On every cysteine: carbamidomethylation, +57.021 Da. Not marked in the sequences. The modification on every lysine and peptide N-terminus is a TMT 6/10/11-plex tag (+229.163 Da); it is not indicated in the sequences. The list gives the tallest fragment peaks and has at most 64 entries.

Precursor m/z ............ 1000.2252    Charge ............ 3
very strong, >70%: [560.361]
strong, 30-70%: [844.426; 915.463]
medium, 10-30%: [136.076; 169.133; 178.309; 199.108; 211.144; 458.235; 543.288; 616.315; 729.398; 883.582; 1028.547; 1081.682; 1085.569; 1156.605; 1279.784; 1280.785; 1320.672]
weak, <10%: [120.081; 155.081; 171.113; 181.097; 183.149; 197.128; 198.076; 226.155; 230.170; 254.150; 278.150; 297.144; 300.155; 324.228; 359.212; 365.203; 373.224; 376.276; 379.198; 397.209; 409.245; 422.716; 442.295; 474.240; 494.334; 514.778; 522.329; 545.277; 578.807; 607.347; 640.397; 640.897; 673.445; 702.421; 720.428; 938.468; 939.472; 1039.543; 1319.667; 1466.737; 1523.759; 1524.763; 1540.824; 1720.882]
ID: EDAAIDALGAYFGPVPTPTPLIPSK
Confidence: 0.99
Precursor error: +2.3 ppm
Cleavages seen: 19 of 24
Measured neutral mass: 2997.654 Da
Ion assignments: y1 at 376.28; y3 at 560.36; y4 at 673.45; y6 at 883.58; y6^2 at 442.30; y8 at 1081.68; y10 at 1279.78; y10^2 at 640.40; b1 at 359.21; b2 at 474.24; b3 at 545.28; b4 at 616.32; b5 at 729.40; b6 at 844.43; b7 at 915.46; b8 at 1028.55; b9 at 1085.57; b10 at 1156.61; b11 at 1319.67; b12 at 1466.74; b13 at 1523.76; int(GP) at 155.08; int(PV-CO) at 169.13; int(LG) at 171.11; int(PT-H2O) at 181.10; int(PL-CO) at 183.15; int(PV) at 197.13; int(PT) at 199.11; int(PL) at 211.14; int(GPV) at 254.15; int(AID) at 300.16; int(PLI) at 324.23; int(PTPT) at 397.21; int(PTPL) at 409.25; int(PTPLI) at 522.33; int(PTPTPL) at 607.35; immonium F at 120.08; immonium Y at 136.08; cleaved tag at 230.17; y10^2 13C at 640.90; y10 13C at 1280.79; b11 13C at 1320.67; b13 13C at 1524.76

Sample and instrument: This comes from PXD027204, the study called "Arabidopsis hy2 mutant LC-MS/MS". The sample was obtained from Arabidopsis thaliana. The sample: strain: Col-4; material: seedlings; genotype: wild type; medium: half-strength Murashige and Skoog, 1% sucrose, agar; fraction: 5. Enzyme used for proteolysis: trypsin. Spectra were acquired by HCD fragmentation; the instrument was Orbitrap Fusion Lumos.